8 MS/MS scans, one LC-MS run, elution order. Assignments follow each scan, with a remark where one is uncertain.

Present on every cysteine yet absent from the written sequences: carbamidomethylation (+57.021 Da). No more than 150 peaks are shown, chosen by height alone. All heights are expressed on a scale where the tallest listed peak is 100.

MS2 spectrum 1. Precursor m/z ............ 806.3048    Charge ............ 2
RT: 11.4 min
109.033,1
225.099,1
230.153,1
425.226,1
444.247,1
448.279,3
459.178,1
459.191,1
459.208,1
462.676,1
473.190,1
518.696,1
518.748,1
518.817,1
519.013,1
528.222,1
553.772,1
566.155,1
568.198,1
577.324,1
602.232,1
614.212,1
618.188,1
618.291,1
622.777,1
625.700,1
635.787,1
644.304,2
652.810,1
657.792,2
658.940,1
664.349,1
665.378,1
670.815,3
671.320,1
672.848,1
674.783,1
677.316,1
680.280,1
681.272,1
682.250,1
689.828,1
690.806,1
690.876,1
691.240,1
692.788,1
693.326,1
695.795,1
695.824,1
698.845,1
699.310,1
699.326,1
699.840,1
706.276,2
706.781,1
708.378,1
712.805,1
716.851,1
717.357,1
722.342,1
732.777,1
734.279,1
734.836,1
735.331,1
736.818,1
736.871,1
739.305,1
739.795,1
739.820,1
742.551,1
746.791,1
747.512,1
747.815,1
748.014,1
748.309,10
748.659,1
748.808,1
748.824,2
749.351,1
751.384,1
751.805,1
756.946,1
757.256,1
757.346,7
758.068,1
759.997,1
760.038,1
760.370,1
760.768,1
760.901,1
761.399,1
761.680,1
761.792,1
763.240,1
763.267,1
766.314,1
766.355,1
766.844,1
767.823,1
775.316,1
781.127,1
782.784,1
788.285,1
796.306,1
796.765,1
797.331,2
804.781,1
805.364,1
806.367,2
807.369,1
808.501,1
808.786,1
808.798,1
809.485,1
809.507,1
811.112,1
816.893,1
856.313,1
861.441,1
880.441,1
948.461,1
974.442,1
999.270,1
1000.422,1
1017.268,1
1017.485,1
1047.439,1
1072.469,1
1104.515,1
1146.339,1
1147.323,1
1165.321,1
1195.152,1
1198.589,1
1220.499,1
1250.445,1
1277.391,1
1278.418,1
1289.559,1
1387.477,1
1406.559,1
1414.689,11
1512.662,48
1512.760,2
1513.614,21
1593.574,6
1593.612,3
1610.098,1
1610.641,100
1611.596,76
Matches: unidentified
Neutral mass: 1610.595 Da

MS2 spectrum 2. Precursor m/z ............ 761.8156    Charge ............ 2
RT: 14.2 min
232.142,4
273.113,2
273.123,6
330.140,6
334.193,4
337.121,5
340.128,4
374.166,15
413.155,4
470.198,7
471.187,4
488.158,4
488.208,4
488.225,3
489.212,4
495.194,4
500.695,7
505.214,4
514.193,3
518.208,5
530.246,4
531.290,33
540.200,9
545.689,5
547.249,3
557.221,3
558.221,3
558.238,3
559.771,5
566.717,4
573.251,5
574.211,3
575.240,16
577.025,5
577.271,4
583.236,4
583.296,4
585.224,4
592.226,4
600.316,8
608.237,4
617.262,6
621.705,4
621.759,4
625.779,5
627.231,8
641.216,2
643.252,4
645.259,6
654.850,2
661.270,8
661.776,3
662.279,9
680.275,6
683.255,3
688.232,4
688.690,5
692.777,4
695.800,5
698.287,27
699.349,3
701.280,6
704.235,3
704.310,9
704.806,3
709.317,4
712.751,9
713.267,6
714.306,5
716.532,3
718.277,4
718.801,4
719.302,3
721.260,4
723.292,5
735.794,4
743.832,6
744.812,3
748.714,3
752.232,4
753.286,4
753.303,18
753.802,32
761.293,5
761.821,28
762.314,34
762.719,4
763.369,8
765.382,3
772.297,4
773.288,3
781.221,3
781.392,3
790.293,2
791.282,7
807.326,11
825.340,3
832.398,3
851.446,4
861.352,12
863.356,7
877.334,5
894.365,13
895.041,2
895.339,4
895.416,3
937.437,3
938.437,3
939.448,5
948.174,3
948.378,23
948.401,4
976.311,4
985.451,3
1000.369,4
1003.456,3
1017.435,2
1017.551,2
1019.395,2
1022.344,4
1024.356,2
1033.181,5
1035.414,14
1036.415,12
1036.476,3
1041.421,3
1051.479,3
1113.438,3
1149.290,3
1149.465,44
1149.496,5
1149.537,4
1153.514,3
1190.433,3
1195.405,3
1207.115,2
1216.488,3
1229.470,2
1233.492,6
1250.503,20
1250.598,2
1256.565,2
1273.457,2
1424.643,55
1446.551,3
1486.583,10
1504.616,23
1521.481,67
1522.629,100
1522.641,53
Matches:
  SNATNSSYS[Phospho]PTTGR, probability 98%
Calculated monoisotopic mass: 1521.6097 Da
Neutral mass: 1521.617 Da
Annotated peaks:
y2 +GR: 232.142
y5 +PTT: 531.290
y6 +S[Phospho]: 698.287
y7 +Y: 861.352
y8 +S: 948.378
y9 +S: 1035.414
y9++: 518.208
y10 +N: 1149.465
y11 +T: 1250.503
y12++ +A: 661.270
b3 +SNA: 273.123
b4 +T: 374.166
b5 +N: 488.208
b6 +S: 575.240
b7 +S: 662.279
b8 +Y: 825.340
b11 +S[Phospho]PT: 1190.433
y6-H3PO4: 600.316
y6-H2O: 680.275
y9-H3PO4: 937.437
y10-H3PO4: 1051.479
y10-NH3++: 566.717
y11-NH3: 1233.492
b5-H2O: 470.198
b5-NH3: 471.187
b6-H2O: 557.221
b7-NH3: 645.259
b8-H2O: 807.326
b9-H3PO4: 894.365
b12-H2O: 1273.457
a6: 547.249
precursor-NH3++: 753.303
y12++ isotope: 661.776
y9-H3PO4 isotope: 938.437
y9 isotope: 1036.415

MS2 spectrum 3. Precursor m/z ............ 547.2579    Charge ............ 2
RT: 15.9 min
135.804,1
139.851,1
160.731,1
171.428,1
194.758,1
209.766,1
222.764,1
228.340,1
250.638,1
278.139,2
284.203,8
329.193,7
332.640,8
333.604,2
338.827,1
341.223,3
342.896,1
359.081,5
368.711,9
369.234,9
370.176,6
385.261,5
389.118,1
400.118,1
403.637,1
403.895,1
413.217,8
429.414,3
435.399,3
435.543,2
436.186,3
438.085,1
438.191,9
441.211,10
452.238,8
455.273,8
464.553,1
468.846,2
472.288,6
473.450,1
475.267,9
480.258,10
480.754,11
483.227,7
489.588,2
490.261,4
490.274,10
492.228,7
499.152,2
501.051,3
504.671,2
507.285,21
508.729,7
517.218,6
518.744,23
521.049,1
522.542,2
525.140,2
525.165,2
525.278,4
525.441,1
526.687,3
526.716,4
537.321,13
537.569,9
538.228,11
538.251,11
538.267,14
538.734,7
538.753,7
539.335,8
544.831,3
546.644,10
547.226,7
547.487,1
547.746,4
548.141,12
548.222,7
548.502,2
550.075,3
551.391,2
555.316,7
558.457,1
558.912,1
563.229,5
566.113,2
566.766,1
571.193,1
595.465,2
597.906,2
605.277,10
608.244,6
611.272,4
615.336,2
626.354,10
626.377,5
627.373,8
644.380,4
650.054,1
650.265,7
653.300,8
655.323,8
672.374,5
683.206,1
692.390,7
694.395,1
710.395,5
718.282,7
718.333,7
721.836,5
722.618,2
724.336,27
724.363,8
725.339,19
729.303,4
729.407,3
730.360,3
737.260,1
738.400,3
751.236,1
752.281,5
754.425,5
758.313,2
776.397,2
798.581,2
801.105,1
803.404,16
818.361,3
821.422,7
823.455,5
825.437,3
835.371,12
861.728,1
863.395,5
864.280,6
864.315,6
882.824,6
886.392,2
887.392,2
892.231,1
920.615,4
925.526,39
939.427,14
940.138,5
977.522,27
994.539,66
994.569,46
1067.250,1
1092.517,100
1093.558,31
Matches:
  GPSQAT[Phospho]SPIR, probability 95%
Calculated monoisotopic mass: 1092.4965 Da
Neutral mass: 1092.501 Da
Annotated peaks:
y3 +PIR: 385.261
y4 +S: 472.288
y5 +T[Phospho]: 653.300
y6 +A: 724.336
y8 +SQ: 939.427
y9++ +P: 518.744
b4: 370.176
b5 +A: 441.211
y5-H3PO4: 555.316
y6-H3PO4: 626.354
y7-H3PO4: 754.425
y7-NH3: 835.371
b7-H3PO4: 611.272
b9-H3PO4: 821.422
a5: 413.217
precursor-H2O++: 538.251
precursor-H2O++ isotope: 538.753
y6 isotope: 725.339

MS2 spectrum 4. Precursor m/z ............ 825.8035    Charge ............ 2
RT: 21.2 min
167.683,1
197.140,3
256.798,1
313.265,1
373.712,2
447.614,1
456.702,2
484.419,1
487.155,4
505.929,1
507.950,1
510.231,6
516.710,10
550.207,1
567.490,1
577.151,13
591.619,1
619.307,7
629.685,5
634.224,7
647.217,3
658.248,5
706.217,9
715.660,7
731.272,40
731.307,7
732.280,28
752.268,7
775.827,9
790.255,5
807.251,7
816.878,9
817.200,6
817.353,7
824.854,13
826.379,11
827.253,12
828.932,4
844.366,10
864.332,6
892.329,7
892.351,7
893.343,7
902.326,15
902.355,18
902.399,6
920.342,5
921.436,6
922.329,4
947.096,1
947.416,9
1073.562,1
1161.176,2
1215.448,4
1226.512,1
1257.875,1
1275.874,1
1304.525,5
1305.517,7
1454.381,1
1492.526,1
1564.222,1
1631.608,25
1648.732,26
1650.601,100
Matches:
  CGEDDETIPSEY[Phospho]R, probability 85%
Calculated monoisotopic mass: 1649.5916 Da
Neutral mass: 1649.592 Da
Annotated peaks:
y4: 634.224
y5 +P: 731.272
y6 +I: 844.366
y10: 1304.525
b5: 577.151
b7 +ET: 807.251
b8 +I: 920.342
b8-H2O: 902.326
b11-H2O: 1215.448
precursor: 1650.601
y5 isotope: 732.280

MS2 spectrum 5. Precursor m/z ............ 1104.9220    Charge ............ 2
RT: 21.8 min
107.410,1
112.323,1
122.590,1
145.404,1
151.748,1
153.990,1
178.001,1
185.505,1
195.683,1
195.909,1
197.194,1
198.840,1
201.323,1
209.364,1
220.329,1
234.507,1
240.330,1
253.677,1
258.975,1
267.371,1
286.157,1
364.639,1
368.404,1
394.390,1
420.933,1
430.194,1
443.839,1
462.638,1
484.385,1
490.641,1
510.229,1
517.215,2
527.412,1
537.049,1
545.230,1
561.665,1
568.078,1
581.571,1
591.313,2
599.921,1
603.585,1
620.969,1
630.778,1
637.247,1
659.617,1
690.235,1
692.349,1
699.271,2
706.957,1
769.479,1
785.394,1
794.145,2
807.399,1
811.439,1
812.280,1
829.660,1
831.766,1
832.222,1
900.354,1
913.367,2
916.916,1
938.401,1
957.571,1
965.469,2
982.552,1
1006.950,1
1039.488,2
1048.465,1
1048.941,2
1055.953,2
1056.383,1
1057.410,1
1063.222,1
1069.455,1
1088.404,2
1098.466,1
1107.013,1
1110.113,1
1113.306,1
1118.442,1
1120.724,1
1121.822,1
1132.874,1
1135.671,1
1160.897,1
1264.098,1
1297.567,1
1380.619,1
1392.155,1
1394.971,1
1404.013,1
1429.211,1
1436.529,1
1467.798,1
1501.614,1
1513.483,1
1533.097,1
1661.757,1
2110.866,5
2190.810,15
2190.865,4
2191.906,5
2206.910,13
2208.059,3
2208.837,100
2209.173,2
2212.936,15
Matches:
  AQSNGSGNGSDS[Phospho]EMDTSSLER, probability 35%
  AQSNGSGNGS[Phospho]DSEMDTSSLER, probability 20%
The doubt is over which residue is modified.
Neutral mass: 2207.829 Da
Annotated peaks, taking the likeliest candidate:
y5: 591.313
y6 +T: 692.349
y7 +D: 807.399
y12: 1436.529
b6: 545.230
b8-NH3: 699.271
precursor-H3PO4++: 1055.953
precursor: 2208.837

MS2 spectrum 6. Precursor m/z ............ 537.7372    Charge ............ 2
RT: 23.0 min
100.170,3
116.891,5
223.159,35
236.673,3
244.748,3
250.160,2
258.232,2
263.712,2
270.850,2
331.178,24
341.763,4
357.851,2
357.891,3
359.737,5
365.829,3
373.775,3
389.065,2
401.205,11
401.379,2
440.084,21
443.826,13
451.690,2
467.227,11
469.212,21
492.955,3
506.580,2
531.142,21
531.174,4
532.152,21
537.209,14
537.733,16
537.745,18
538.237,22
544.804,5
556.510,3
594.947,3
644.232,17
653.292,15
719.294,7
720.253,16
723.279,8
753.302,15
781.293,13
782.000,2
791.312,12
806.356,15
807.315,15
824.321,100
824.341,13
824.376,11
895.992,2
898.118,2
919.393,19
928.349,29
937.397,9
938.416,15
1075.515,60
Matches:
  HLTDAY[Phospho]FK, probability 99%
Calculated monoisotopic mass: 1073.4583 Da
Neutral mass: 1073.460 Da
Annotated peaks:
y5: 723.279
y6 +T: 824.321
y7 +L: 937.397
y7++: 469.212
b4: 467.227
b6 +AY[Phospho]: 781.293
b7 +F: 928.349
y7-H2O: 919.393
a2: 223.159
a6: 753.302
precursor++: 537.733
internal LTDA: 401.205

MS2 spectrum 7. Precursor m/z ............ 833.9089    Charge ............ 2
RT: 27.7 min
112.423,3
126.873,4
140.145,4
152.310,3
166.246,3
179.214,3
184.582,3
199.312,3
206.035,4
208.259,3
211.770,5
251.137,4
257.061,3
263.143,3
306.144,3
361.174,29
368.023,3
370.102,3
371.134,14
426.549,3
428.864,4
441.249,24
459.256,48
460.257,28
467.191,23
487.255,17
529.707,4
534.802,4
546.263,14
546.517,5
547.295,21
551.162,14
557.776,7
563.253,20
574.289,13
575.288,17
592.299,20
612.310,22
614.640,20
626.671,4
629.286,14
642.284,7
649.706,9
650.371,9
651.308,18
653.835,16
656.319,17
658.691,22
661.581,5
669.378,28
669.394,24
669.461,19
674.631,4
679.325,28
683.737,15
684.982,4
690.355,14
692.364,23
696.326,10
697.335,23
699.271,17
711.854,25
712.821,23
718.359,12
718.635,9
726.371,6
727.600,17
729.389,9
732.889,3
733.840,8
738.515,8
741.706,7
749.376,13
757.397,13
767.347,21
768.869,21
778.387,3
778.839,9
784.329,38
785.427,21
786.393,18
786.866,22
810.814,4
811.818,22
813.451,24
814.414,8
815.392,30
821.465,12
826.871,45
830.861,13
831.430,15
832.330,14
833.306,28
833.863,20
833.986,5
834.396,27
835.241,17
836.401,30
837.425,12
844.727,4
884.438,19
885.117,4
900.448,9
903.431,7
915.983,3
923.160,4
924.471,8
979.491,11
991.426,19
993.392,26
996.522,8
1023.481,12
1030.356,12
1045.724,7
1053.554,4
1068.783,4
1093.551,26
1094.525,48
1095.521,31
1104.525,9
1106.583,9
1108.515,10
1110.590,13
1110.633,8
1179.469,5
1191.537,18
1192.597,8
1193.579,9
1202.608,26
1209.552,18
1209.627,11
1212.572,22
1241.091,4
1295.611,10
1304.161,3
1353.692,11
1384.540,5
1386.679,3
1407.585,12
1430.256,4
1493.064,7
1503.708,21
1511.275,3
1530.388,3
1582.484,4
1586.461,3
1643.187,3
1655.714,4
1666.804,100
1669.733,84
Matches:
  SVSSNVASVS[Phospho]PIPAGSK, probability 85%
Calculated monoisotopic mass: 1665.7975 Da
Neutral mass: 1665.803 Da
Annotated peaks:
y5: 459.256
y7 +PI: 669.394
y8 +S[Phospho]: 836.401
y11 +ASV: 1093.551
y12 +V: 1192.597
y13++ +N: 653.835
y14++ +S: 697.335
b4: 361.174
b6 +NV: 574.289
b9 +ASV: 831.430
y5-H2O: 441.249
b9-NH3: 814.414
b10-H3PO4: 900.448
b12-H3PO4: 1110.590
b12-NH3: 1191.537
b16-NH3: 1503.708
y5 isotope: 460.257

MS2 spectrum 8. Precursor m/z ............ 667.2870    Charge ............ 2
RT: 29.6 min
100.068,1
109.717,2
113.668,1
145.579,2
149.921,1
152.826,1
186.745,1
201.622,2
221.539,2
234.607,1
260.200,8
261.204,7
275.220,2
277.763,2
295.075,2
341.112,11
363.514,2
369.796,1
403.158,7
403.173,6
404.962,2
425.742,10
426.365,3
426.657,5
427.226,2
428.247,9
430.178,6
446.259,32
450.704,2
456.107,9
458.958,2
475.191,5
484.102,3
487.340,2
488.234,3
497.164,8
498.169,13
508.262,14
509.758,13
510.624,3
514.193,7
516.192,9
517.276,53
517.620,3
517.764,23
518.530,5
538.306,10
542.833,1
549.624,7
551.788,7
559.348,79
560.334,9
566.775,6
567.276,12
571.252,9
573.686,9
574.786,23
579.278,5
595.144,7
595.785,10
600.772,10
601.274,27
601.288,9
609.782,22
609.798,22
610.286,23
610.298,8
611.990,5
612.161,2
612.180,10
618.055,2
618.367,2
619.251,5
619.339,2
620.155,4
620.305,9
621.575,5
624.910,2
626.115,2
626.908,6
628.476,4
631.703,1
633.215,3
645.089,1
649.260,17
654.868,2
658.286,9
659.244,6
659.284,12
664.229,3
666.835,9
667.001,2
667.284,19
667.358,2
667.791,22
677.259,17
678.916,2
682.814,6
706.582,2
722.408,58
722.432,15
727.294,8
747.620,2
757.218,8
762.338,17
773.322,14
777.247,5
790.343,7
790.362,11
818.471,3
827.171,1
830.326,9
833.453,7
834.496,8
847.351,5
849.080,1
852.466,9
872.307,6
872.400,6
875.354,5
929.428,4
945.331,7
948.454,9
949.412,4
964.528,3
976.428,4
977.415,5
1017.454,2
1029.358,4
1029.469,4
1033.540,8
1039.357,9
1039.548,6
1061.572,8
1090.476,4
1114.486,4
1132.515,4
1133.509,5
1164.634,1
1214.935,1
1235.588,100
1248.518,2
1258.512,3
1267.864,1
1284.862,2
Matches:
  SDS[Phospho]NQYIGELK, probability 95%
Calculated monoisotopic mass: 1332.5599 Da
Neutral mass: 1332.559 Da
Annotated peaks:
y2 +LK: 260.200
y4 +GE: 446.259
y5 +I: 559.348
y6 +Y: 722.408
y7++ +Q: 425.742
y8 +N: 964.528
b4: 484.102
b5 +Q: 612.161
b8 +YIG: 945.331
y4-H2O: 428.247
y7-NH3: 833.453
y9-H3PO4: 1033.540
y9-NH3: 1114.486
y9-H3PO4++: 517.276
y10-H3PO4++: 574.786
b5-H3PO4: 514.193
b5-NH3: 595.144
b6-H3PO4: 677.259
b6-H2O: 757.218
b7-H3PO4: 790.343
b8-H3PO4: 847.351
precursor-H2O++: 658.286
precursor++: 667.284
precursor++ isotope: 667.791

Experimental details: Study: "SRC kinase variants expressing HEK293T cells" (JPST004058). Source organism: Homo sapiens. The sample: strain: HEK293T; material: cell lysate; extract: TiO2 phosphopeptide enrichment. The proteins were cleaved with trypsin.